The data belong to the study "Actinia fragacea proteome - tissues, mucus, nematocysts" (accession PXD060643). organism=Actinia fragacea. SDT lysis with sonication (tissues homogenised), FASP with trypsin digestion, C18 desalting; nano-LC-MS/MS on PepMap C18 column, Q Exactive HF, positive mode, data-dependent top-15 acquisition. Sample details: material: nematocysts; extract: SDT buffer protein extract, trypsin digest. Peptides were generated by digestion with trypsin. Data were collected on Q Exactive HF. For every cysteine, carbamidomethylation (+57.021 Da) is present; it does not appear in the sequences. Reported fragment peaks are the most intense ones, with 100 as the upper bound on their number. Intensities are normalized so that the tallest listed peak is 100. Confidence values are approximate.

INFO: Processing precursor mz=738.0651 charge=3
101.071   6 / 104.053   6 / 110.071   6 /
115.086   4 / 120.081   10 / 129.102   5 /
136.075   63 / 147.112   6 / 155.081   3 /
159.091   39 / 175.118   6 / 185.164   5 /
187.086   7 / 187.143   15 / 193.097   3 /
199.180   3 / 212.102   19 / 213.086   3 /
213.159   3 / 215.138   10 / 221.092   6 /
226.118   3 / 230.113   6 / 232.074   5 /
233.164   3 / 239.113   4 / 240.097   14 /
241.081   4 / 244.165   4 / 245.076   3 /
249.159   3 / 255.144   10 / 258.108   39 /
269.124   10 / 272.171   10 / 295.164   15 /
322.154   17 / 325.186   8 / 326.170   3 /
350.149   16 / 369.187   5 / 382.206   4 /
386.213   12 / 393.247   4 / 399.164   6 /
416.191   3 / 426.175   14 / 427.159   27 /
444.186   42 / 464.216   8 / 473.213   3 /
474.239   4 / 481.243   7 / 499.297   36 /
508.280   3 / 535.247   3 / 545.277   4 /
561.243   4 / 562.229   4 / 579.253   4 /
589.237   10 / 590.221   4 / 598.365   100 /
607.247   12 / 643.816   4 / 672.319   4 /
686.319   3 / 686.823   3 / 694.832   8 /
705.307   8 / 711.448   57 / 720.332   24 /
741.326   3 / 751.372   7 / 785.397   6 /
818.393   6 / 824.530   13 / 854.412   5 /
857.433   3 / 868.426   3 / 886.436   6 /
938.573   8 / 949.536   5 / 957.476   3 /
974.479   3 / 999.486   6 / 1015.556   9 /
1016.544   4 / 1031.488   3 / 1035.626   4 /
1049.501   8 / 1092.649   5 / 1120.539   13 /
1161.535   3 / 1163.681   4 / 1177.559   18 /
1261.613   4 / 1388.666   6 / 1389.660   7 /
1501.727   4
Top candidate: YGSNLIHTYAGPNLIVINPR
Certainty: 99%
Competing matches: none close
Modified residues: none; Molecular formula: C101H158N28O28; Theoretical neutral mass: 2211.1800 Da; Matched intensity: 51%; Observed mass: 2211.173 Da
Fragment assignments: 110.07 is imm(H), 136.08 is imm(Y), 155.08 is internal-GP, 175.12 is y1, 185.16 is internal-IV-CO, 193.10 is a2, 212.10 is internal-PN, 213.16 is internal-IV, 221.09 is b2, 226.12 is internal-AGP, 239.11 is internal-HT, 255.14 is y2-NH3, 269.12 is internal-GPN, 272.17 is y2, 325.19 is internal-PNL, 369.19 is y3-NH3, 382.21 is internal-GPNL, 386.21 is y3, 473.21 is internal-HTYA, 499.30 is y4, 535.25 is b5, 598.37 is y5, 686.32 is b13-NH3(2+), 686.82 is b13-NH3(2+) isotope, 694.83 is b13(2+), 711.45 is y6, 751.37 is b14(2+), 785.40 is b7, 824.53 is y7, 868.43 is b8-H2O, 886.44 is b8, 938.57 is y8, 1016.54 is y19-NH3(2+), 1031.49 is b9-H2O, 1035.63 is y9, 1049.50 is b9, 1092.65 is y10, 1120.54 is b10, 1163.68 is y11, 1177.56 is b11, 1388.67 is b13, 1389.66 is b13 isotope, 1501.73 is b14